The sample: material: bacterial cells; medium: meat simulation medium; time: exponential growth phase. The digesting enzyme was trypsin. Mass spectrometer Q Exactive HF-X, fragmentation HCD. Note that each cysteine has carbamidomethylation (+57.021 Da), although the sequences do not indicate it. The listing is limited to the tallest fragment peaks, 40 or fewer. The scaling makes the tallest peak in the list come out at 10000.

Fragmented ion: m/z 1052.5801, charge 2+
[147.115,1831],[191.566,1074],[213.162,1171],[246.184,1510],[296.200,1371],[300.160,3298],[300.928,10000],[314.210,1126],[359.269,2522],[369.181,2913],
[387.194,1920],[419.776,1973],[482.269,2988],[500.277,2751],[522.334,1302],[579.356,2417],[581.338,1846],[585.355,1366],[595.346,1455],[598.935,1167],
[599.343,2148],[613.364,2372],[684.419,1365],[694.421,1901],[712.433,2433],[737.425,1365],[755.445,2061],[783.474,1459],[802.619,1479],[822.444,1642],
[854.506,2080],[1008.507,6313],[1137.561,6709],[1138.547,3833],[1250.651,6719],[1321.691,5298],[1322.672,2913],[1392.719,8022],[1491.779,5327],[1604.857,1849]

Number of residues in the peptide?
Length: 20 residues.

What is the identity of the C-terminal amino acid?
It is lysine (K).

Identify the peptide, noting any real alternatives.
GELSLLVAAIEGENEGYLVK
ID confidence: 99%
Other possibilities: n/a

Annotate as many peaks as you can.
m/z 147.115: y1
m/z 246.184: y2
m/z 359.269: y3
m/z 522.334: y4
m/z 579.356: y5
m/z 822.444: y7
m/z 1008.507: y9
m/z 1137.561: y10
m/z 1250.651: y11
m/z 1321.691: y12
m/z 1392.719: y13
m/z 1491.779: y14
m/z 1604.857: y15
m/z 300.160: b3
m/z 387.194: b4
m/z 500.277: b5
m/z 613.364: b6
m/z 712.433: b7
m/z 783.474: b8
m/z 854.506: b9
m/z 369.181: b4-18
m/z 482.269: b5-18
m/z 595.346: b6-18
m/z 694.421: b7-18
m/z 213.162: LV internal
m/z 296.200: LSL-18 internal
m/z 314.210: LSL internal

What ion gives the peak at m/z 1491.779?
m/z 1491.779 is assigned as y14, that is, the last 14 residues (VAAIEGENEGYLVK), charge 1+.

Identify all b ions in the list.
b3, b4, b5, b6, b7, b8 and b9.

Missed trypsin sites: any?
Zero missed sites.

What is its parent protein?
Holliday junction branch migration complex subunit RuvA (ruvA, A0A1D2L474, Brochothrix thermosphacta), residues 92 to 111.